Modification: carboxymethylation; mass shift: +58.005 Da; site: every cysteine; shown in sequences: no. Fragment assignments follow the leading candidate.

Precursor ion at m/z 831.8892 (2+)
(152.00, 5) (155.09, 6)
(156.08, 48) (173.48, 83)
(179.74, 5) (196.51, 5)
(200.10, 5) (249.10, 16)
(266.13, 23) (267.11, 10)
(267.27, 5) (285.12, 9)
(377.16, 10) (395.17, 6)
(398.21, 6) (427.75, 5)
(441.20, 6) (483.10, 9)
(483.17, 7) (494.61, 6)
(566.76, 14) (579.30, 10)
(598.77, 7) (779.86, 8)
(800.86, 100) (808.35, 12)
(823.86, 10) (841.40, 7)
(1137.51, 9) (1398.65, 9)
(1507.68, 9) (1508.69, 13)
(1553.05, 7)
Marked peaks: 156.08 (y1), 285.12 (y2), 398.21 (y3), 266.13 (b2), 395.17 (b3), 579.30 (b5), 808.35 (b7), 1137.51 (b10), 1507.68 (b13), 267.11 (y2-H2O), 1508.69 (y13-NH3), 249.10 (b2-NH3), 377.16 (b3-H2O)
Proposed sequence: HQEALNDLTDQLEH - secure, 99%
Modifications: none | Molecular formula: C69H107N21O27 | Monoisotopic mass: 1661.7645 Da | Share of listed intensity explained: 37% | Cleavages seen: 8 of 13 | Source protein: Paramyosin (MEDL_24660, A0A8S3RM96) | Protein's organism: Mytilus edulis | Peptide ends: one end was not made by the enzyme

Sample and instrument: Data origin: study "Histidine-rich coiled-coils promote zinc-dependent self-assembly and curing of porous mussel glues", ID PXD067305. Sample organism: Mytilus edulis. Digestion protease: trypsin. Measurements were performed with Orbitrap Fusion as the instrument.